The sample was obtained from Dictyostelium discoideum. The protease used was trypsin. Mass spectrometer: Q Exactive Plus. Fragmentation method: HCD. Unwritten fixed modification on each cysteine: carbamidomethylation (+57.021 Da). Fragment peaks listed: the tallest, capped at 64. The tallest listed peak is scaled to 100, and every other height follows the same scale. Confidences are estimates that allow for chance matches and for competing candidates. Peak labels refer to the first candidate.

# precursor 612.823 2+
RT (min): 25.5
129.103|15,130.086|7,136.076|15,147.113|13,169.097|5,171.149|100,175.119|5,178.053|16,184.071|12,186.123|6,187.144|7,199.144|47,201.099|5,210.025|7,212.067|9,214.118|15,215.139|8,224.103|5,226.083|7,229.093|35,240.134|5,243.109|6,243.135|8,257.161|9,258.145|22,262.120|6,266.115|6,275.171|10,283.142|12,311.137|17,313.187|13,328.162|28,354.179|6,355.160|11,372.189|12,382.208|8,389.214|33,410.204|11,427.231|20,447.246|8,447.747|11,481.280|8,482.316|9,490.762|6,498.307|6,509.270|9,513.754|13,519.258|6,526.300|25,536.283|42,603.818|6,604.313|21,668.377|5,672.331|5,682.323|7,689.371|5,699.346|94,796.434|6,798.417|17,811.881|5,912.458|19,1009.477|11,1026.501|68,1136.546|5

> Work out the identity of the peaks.
129.103 y1-H2O | 130.086 y1-NH3 | 136.076 immonium Y | 147.113 y1 | 171.149 a2 | 186.123 internal VN-CO | 199.144 b2 | 201.099 internal NN-CO | 214.118 internal VN | 229.093 internal NN | 243.109 internal NQ | 257.161 y2-H2O | 258.145 y2-NH3 | 262.120 internal FN | 275.171 y2 | 283.142 internal YF-CO | 311.137 internal YF | 313.187 b3 | 328.162 internal VNN | 372.189 y3-NH3 | 389.214 y3 | 410.204 b4-NH3 | 427.231 b4 | 498.307 a5 | 509.270 b5-NH3 | 513.754 y8++ | 519.258 y4-NH3 | 526.300 b5 | 536.283 y4 | 603.818 parent-H2O++ | 604.313 parent-NH3++ | 672.331 b6-NH3 | 682.323 y5-NH3 | 699.346 y5 | 798.417 y6 | 912.458 y7 | 1009.477 y8-NH3 | 1026.501 y8

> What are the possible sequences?
VVNNVYFNQK
Reliability: 99%

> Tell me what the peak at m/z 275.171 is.
m/z: 275.171 | Ion: y2 | Description: the last 2 residues (QK), charge 1+